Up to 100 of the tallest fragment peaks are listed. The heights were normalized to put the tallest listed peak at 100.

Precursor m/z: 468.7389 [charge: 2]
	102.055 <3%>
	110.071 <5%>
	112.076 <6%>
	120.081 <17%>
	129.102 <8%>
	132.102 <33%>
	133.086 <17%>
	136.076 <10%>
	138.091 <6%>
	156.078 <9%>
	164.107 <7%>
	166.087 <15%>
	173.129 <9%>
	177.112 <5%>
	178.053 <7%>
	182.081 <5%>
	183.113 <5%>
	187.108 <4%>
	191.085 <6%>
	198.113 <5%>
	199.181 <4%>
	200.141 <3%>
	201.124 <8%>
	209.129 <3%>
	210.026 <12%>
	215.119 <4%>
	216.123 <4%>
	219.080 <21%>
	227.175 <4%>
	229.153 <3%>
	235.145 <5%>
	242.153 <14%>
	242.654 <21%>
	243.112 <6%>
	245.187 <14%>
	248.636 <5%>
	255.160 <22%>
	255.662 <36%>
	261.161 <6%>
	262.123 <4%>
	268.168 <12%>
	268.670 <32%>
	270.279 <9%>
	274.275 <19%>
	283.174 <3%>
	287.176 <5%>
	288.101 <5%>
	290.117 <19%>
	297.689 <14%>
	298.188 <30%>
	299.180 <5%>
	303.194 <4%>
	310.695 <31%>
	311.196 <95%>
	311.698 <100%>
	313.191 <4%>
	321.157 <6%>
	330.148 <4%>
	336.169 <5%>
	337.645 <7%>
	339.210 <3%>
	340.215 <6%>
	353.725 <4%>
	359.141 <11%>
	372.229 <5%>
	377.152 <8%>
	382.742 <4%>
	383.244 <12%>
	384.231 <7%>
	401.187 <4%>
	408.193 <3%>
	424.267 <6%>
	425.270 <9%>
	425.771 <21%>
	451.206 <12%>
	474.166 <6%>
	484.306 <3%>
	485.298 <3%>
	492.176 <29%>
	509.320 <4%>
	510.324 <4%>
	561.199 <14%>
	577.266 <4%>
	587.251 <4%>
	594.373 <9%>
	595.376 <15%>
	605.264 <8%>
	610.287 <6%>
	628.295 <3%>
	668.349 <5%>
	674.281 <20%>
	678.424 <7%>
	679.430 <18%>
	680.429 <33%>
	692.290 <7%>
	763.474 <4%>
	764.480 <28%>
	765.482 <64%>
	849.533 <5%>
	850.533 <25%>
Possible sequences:
  M(ox)AASDISLL (near certain, 99%)
Modified residues: oxidation on M1
Calculated mass: 935.4634 Da
Intensity explained: 16%
Cleavages seen: 7 of 8
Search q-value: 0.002
Precursor neutral mass: 935.463 Da
Specificity: one end was not made by the enzyme
Residues the ladder does not order: M1-A2
Peak identities:
y1 132.102
a2 191.085
b2 219.080
y2-H2O 227.175
y2 245.187
a3 262.123
b3 290.117
b4-H2O 359.141
b4 377.152
b5-H2O 474.166
b5 492.176
a6 577.266
b6-H2O 587.251
b6 605.264
b7-CH4SO 628.295
b7-H2O 674.281
b7 692.290

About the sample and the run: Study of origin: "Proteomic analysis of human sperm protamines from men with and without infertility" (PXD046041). The material is from Homo sapiens. Conditions of this sample: material: sperm; extract: acid-extracted protamines, gel bands of protamine 1 and 2. Proteolysis: chymotrypsin. Mass spectrometer used: Orbitrap Fusion Lumos.